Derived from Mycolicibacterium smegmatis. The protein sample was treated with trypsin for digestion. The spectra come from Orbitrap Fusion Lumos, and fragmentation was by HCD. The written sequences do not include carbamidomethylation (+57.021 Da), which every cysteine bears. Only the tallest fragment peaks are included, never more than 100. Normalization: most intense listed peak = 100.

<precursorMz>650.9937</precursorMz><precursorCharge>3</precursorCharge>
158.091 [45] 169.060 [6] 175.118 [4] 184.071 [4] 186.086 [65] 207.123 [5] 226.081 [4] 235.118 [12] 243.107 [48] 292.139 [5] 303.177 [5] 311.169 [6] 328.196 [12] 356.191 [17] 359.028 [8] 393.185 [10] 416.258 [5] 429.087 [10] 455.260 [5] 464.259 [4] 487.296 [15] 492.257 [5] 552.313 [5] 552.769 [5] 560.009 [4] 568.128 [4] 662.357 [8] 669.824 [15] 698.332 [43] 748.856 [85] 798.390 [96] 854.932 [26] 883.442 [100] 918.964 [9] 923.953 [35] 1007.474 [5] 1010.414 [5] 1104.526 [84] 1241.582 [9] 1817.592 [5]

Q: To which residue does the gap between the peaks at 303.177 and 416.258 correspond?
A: The gap equals 113.081 and corresponds to leucine or isoleucine (L/I), which has a residue mass of 113.084.

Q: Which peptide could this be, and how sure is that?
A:
1. NAGLVTGPHPDEFEALAGR (99%)

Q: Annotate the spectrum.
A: y1+ (175.12); y3+ (303.18); y4+ (416.26); y5+ (487.30); y9+ (1007.47); y10+ (1104.53); y10++ (552.77); y11+ (1241.58); y12++ (669.82); y13++ (698.33); y14++ (748.86); y15++ (798.39); y16++ (854.93); y17++ (883.44); y18++ (918.96); b2+ (186.09); b3+ (243.11); b4+ (356.19); b5+ (455.26); b2-NH3+ (169.06); b3-NH3+ (226.08); a2+ (158.09); a4+ (328.20); internal PH-CO (207.12); internal PH (235.12); internal GPH (292.14); internal TGPH (393.19)

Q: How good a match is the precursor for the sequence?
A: Using the theoretical m/z of 650.9938, one obtains an error of -0.1 ppm.

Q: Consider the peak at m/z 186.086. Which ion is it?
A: mz=186.086; ion=b2+; description=the first 2 residues (NA), charge 1+

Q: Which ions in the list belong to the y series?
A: y1, y3, y4, y5, y9, y10, y11, y12, y13, y14, y15, y16, y17 and y18.

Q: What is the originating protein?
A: Cell entry (Mce) related family protein (MSMEI_1045, I7F7I0), residues 126 to 144; the same sequence is also encoded elsewhere (other genes: 1).